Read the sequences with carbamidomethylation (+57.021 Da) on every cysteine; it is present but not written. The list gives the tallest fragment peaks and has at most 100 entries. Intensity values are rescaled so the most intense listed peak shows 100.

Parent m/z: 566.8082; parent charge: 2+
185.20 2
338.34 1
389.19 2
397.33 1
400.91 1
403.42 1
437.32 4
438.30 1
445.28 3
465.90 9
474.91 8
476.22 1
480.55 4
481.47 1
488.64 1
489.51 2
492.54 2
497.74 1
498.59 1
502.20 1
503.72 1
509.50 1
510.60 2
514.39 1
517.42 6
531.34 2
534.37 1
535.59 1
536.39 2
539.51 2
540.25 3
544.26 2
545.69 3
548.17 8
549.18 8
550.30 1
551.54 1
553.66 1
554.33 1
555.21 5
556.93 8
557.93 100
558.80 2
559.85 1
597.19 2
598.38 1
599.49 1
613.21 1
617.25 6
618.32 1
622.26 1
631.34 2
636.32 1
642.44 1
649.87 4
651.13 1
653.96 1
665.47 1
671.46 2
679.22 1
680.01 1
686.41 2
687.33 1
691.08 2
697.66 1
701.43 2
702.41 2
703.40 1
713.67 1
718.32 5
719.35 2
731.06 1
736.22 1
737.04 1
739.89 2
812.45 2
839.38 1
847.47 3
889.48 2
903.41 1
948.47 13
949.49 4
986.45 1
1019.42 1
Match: LATESELLEK
Probability: 99%
Mods: none | Chemical formula: C49H85N11O19 | Calculated mass: 1131.6023 Da | Precursor error: -0.4 ppm | Intensity explained: 49% | Bond coverage: 3 of 9 | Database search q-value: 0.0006 | Order taken from the database: L1-A2, S5-K10
Assigned peaks:
  557.93 p-H2O++
  948.47 y8
  465.90 y8-H2O++
  474.91 y8++
  718.32 y6
  949.49 y8 isotope
  847.47 y7
  185.20 b2
  719.35 y6 isotope

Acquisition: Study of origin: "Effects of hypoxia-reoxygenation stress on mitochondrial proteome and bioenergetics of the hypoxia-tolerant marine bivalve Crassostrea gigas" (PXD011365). Sample species: Magallana gigas. Conditions of this sample: material: gill mitochondria; extract: phosphoprotein-enriched mitochondrial proteins. The proteins had been digested by trypsin. The fragment scans are low resolution (about ±0.5 m/z).